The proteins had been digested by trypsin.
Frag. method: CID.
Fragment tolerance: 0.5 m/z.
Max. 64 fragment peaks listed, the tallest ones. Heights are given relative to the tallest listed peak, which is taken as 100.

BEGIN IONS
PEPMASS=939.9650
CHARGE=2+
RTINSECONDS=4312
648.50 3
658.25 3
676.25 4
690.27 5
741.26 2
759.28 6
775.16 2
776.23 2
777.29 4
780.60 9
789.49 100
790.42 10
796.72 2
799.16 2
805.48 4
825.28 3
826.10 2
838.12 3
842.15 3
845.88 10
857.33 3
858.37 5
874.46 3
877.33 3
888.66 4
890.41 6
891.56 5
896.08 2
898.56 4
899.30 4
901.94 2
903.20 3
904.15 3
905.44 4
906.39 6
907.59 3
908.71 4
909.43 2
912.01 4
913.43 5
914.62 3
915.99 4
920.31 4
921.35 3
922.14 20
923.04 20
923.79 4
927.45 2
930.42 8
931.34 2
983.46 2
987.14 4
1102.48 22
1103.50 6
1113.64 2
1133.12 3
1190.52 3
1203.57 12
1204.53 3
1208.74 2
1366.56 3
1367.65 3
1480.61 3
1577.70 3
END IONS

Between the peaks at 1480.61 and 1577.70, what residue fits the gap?
A residue mass of 97.05, that of proline (P), matches the observed gap of 97.09.

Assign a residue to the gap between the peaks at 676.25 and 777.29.
They sit 101.04 apart, and that matches threonine (T) (residue mass 101.05).

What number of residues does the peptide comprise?
18 residues long.

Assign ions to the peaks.
y6 at 690.27 | y7 +D at 805.48 | y10 +PSL at 1102.48 | y11 +T at 1203.57 | y12 +Y at 1366.56 | y14 +GG at 1480.61 | y15 +P at 1577.70 | y15^2 at 789.49 | y16^2 +L at 845.88 | b7 at 676.25 | b8 +T at 777.29 | y15-H2O^2 at 780.60 | b7-H2O at 658.25 | b8-H2O at 759.28 | y10 13C at 1103.50 | y11 13C at 1204.53 | y12 13C at 1367.65

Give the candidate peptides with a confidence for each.
MGLPGGYTPSLDSSDLLR
Reliability: 99%
Alternatives: none

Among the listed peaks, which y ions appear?
y6, y7, y10, y11, y12, y14, y15 and y16.